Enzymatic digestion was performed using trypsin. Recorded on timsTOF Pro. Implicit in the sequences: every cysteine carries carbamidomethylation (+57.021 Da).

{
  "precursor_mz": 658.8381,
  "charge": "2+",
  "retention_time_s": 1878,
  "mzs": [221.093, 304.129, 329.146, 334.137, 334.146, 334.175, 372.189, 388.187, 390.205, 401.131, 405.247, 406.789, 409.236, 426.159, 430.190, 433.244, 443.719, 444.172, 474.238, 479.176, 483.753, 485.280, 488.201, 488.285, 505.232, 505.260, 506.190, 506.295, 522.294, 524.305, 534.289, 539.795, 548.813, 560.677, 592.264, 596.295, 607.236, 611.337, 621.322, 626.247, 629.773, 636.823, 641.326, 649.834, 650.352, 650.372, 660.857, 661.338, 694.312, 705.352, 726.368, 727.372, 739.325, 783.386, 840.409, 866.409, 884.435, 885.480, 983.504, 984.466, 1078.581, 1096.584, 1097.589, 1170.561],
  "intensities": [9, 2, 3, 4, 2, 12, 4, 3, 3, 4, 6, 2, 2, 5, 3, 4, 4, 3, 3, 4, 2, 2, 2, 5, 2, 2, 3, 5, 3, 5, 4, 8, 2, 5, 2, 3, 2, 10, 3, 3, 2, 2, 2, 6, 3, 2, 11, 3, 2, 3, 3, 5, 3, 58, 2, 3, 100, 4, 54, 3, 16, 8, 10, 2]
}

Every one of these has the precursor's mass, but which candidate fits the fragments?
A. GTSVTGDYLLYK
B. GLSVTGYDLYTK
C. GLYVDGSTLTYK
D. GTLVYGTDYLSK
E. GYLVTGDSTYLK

Answer: E

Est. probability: 99%
Explained peaks:
y8: 884.44
y7: 783.39
y9: 983.50
y10-H2O: 1078.58
b3: 334.18
y5: 611.34
y10 M+1: 1097.59
b2: 221.09
y10-H2O 2+: 539.80
y10: 1096.58
y3-H2O: 405.25
precursor-H2O 2+: 649.83
y4: 524.31
y4-H2O: 506.30
b4: 433.24
b5: 534.29
y11-H2O 2+: 621.32
y6: 726.37
b11: 1170.56